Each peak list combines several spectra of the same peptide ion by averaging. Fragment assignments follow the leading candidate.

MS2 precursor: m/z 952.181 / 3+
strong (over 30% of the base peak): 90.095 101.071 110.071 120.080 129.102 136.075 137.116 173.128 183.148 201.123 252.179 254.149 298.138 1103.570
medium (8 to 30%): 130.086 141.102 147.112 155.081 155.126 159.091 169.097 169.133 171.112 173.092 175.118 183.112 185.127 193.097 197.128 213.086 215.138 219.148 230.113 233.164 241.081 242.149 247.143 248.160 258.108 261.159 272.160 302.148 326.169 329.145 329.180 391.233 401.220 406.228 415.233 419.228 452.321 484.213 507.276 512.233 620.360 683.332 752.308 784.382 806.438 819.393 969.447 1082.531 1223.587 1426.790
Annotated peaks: y1 = 147.112 | y2 = 248.160 | y4 = 406.228 | y5 = 507.276 | y6 = 620.360 | y7 = 806.438 | y10 = 1103.570 | y13 = 1426.790 | b2 = 201.123 | b3 = 329.180 | y1-H2O = 129.102 | y1-NH3 = 130.086 | b2-H2O = 183.112 | b5-NH3 = 512.233 | a2 = 173.128 | int PAE = 298.138 | int QEA = 329.145 | int WLT = 401.220 | int IIKP = 452.321 | int PAEW = 484.213 | imm. Q = 101.071 | imm. W = 159.091
Best hit: SLQEAVM(cam)EEIIKPILPAEWLTSATK
Assignment confidence: 55%
Lower-ranked matches: SLQEAVMEEIIK(cam)PILPAEWLTSATK, 20%; SLQEAVME(cam)EIIKPILPAEWLTSATK, 5%; SLQEAVMEE(cam)IIKPILPAEWLTSATK, 5%; something else, 15%
The fragments leave the site open.
From protein: S-adenosylmethionine synthase (metK, P0A817)
Position in protein: 198-222

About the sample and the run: The material is from Escherichia coli. Which fragmentation method? HCD.